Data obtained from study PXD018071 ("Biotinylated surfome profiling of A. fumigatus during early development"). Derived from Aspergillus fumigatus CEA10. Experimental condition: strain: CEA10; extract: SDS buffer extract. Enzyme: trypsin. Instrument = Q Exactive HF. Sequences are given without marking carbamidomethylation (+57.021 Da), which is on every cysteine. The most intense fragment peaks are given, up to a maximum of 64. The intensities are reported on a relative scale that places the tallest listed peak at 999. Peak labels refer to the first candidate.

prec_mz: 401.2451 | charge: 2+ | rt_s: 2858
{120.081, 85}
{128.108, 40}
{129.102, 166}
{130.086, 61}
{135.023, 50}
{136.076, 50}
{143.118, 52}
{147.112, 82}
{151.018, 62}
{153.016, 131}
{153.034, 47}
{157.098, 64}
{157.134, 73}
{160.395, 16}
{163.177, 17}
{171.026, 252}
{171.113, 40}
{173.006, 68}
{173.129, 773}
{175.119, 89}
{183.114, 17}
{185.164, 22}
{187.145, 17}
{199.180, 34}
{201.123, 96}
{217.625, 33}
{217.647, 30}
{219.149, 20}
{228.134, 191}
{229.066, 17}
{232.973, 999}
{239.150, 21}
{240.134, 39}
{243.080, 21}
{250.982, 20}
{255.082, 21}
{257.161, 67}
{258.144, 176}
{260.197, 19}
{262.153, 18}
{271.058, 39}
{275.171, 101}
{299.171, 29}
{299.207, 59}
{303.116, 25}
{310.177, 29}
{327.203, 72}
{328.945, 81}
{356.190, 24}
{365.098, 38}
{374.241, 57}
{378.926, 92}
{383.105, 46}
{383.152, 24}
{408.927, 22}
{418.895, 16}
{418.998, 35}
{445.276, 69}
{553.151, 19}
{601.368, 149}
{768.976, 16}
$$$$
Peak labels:
y1 147.112
y2 275.171
y3 374.241
y4 445.276
y6 601.368
b2 201.123
b3 258.144
y1-18 129.102
y1-17 130.086
y2-18 257.161
b2-18 183.114
b3-18 240.134
a2 173.129
internal-GVA 228.134
internal-AVQ 299.171
internal-GVAV 327.203
Top hit: SLGVAVQK
Probability correct: 99%
Modifications: none
Calculated monoisotopic mass: 800.4756 Da
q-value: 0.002
Precursor neutral mass: 800.476 Da